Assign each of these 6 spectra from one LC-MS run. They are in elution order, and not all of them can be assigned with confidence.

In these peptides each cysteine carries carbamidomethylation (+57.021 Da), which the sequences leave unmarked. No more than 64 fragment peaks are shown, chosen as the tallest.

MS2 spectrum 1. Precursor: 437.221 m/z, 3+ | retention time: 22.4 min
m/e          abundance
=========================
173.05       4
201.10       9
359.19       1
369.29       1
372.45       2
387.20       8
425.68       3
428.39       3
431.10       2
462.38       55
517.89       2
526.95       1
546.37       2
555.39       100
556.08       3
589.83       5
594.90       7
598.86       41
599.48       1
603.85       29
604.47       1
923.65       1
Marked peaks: 462.38 y8^2 | 555.39 y10^2 | 598.86 y11^2 | 201.10 b2 | 387.20 b4 | 589.83 y11-H2O^2 | 173.05 a2
ID: LSGEPSGQLHER
Assignment confidence: 90%
PTMs: none
Elemental formula: C54H88N18O20
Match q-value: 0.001
From protein: Glutathione S-transferase (pRL90186, Q1M924)

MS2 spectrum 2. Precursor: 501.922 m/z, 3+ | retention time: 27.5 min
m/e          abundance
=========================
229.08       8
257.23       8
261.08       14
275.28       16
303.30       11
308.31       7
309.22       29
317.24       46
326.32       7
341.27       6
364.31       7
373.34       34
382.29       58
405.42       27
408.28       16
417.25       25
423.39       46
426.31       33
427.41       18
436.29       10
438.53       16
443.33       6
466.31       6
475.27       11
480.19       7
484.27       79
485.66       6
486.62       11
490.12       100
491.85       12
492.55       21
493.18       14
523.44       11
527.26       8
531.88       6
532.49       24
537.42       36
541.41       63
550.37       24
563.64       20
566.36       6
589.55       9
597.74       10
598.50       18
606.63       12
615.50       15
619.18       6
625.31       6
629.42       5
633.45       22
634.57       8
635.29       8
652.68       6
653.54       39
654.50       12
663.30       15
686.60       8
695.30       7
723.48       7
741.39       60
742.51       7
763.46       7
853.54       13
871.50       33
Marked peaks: no ion series assigned
ID: no reliable match

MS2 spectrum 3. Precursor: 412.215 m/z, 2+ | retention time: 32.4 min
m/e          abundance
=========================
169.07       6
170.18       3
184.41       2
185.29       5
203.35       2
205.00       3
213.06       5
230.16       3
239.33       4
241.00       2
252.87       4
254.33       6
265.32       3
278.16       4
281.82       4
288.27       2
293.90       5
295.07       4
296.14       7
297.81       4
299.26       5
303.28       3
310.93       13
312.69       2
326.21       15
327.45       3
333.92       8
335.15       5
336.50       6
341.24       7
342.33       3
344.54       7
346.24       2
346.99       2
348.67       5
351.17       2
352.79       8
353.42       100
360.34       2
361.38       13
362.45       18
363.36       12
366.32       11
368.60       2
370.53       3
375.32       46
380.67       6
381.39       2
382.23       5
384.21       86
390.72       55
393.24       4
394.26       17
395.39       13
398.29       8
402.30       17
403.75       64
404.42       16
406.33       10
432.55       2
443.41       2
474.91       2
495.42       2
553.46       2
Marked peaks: no ion series assigned
ID: no confident match

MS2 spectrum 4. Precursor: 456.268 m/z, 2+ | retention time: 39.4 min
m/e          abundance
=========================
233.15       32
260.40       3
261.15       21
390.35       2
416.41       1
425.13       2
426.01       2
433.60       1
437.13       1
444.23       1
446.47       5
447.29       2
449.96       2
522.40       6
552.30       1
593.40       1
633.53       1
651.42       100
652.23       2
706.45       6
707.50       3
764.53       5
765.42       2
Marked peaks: 260.40 y2 | 522.40 y4 | 651.42 y5 | 764.53 y6 | 261.15 b2 | 390.35 b3 | 233.15 a2
ID: FIEYVLK
Assignment confidence: 99%
PTMs: none
Elemental formula: C46H70N8O11
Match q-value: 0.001
From protein: Chitooligosaccharide deacetylase (RL3587, Q1MDA1)

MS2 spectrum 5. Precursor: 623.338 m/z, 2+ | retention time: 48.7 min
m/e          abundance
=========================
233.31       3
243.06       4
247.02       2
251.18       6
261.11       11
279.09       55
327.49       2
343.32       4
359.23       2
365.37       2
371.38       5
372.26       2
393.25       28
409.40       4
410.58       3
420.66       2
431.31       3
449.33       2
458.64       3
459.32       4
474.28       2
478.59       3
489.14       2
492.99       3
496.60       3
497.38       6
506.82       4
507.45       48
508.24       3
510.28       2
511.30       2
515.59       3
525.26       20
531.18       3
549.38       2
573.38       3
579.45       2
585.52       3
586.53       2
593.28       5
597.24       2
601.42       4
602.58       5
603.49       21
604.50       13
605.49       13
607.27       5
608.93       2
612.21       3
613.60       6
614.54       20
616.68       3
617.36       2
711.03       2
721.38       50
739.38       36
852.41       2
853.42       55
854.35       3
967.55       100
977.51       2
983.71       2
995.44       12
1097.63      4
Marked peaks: no ion series assigned
ID: unassigned

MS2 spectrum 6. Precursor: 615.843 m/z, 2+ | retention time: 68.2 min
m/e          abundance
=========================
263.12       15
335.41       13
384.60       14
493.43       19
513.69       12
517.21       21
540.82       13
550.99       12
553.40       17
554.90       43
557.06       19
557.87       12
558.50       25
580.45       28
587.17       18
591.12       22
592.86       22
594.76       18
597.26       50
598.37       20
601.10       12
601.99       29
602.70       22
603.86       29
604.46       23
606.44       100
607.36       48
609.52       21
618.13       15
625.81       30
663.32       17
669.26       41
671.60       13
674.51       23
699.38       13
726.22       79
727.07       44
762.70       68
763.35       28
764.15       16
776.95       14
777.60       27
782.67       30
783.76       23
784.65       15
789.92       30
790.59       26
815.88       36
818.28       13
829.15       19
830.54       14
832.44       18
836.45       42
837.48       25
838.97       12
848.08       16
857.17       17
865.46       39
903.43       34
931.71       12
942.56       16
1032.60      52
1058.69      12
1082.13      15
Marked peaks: 517.21 y5 | 790.59 y7 | 903.43 y8 | 1032.60 y9 | 942.56 b8 | 606.44 precursor-H2O^2
ID: VVELCIEVAAK
Assignment confidence: 65%
Competing matches: other [35%]

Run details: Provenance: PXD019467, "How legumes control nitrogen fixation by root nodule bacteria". The sample derives from Rhizobium johnstonii 3841. Bacteroids (Percoll-purified from pea nodules) mixed 1:1 by protein with 15N-labelled AMS-succinate cultures; methanol-chloroform precipitation, SDS-PAGE, 12-15 gel slices, in-gel trypsin digestion; nanoAcquity C18 nanoLC, LTQ-Orbitrap, top-5 CID data-dependent. Sample details: strain: 3841; material: bacterial cells (nodule bacteroids mixed with free-living cells); mix: unlabelled pea nodule bacteroids vs 15N-labelled free-living cells (AMS with succinate). Digestion protease: trypsin. Which instrument and fragmentation? LTQ Orbitrap and CID. Low-resolution MS/MS; allow 0.5 m/z on fragment masses.